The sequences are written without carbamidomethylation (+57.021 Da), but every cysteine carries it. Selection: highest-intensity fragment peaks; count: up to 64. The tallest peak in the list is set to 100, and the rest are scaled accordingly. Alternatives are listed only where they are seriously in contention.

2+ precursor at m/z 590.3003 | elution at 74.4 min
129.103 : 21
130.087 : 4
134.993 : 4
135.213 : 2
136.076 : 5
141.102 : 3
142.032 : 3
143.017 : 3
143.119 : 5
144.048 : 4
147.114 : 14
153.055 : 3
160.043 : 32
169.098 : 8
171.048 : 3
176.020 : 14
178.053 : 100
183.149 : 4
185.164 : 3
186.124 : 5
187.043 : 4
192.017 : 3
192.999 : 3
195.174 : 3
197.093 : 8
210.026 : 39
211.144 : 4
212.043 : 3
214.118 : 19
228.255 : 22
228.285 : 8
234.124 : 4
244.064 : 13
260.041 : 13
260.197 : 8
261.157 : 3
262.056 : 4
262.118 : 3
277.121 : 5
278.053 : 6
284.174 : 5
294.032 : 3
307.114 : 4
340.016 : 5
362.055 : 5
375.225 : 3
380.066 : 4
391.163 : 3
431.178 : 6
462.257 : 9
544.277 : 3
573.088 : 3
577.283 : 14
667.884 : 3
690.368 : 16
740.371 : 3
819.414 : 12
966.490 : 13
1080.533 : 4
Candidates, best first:
- VNFEIDSDLK, 99%
Modified residues: none | Precursor error: +3.5 ppm | Explained intensity: 30% | Cleavages seen: 9 of 9 | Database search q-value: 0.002
Peak identities:
129.103 : 21 = y1-H2O
130.087 : 4 = y1-NH3
134.993 : 4 = unassigned
135.213 : 2 = unassigned
136.076 : 5 = unassigned
141.102 : 3 = unassigned
142.032 : 3 = unassigned
143.017 : 3 = unassigned
143.119 : 5 = unassigned
144.048 : 4 = unassigned
147.114 : 14 = y1
153.055 : 3 = unassigned
160.043 : 32 = unassigned
169.098 : 8 = unassigned
171.048 : 3 = unassigned
176.020 : 14 = unassigned
178.053 : 100 = unassigned
183.149 : 4 = unassigned
185.164 : 3 = unassigned
186.124 : 5 = a2
187.043 : 4 = unassigned
192.017 : 3 = unassigned
192.999 : 3 = unassigned
195.174 : 3 = unassigned
197.093 : 8 = b2-NH3
210.026 : 39 = unassigned
211.144 : 4 = unassigned
212.043 : 3 = unassigned
214.118 : 19 = b2
228.255 : 22 = unassigned
228.285 : 8 = unassigned
234.124 : 4 = unassigned
244.064 : 13 = unassigned
260.041 : 13 = unassigned
260.197 : 8 = y2
261.157 : 3 = unassigned
262.056 : 4 = unassigned
262.118 : 3 = unassigned
277.121 : 5 = unassigned
278.053 : 6 = unassigned
284.174 : 5 = unassigned
294.032 : 3 = unassigned
307.114 : 4 = unassigned
340.016 : 5 = unassigned
362.055 : 5 = unassigned
375.225 : 3 = y3
380.066 : 4 = unassigned
391.163 : 3 = NFE internal
431.178 : 6 = IDSD internal
462.257 : 9 = y4
544.277 : 3 = unassigned
573.088 : 3 = unassigned
577.283 : 14 = y5
667.884 : 3 = unassigned
690.368 : 16 = y6
740.371 : 3 = unassigned
819.414 : 12 = y7
966.490 : 13 = y8
1080.533 : 4 = y9

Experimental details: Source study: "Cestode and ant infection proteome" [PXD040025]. Taxon: Temnothorax nylanderi. The peptides result from digestion with trypsin. MS2 spectra: HCD, acquired on Q Exactive HF.